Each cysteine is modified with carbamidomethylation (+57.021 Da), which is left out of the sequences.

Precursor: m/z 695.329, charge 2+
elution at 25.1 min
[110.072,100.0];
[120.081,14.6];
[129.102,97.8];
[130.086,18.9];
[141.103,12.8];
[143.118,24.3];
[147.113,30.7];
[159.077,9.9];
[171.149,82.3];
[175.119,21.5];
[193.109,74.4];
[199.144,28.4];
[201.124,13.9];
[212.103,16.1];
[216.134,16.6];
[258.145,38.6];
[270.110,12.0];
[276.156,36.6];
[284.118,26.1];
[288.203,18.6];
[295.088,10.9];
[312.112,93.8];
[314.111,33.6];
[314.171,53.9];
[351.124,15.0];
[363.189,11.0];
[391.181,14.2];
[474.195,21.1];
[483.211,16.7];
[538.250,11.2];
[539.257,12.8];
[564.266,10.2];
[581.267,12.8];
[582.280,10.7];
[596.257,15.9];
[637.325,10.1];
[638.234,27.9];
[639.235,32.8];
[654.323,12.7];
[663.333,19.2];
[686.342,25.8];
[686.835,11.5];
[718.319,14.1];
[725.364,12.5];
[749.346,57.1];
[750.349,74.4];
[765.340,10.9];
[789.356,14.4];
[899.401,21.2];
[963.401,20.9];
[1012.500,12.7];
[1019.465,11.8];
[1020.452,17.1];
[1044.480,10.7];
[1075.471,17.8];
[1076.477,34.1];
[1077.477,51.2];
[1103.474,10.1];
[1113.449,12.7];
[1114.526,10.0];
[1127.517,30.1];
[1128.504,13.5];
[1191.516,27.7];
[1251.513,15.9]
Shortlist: unassigned
Neutral mass: 1388.643 Da

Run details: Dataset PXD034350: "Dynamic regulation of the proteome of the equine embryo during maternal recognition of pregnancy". The origin of the sample is Equus caballus. Recorded for this sample: material: embryo (conceptus). Peptides were produced with trypsin as the protease. Note that the data were acquired on Q Exactive HF with HCD fragmentation.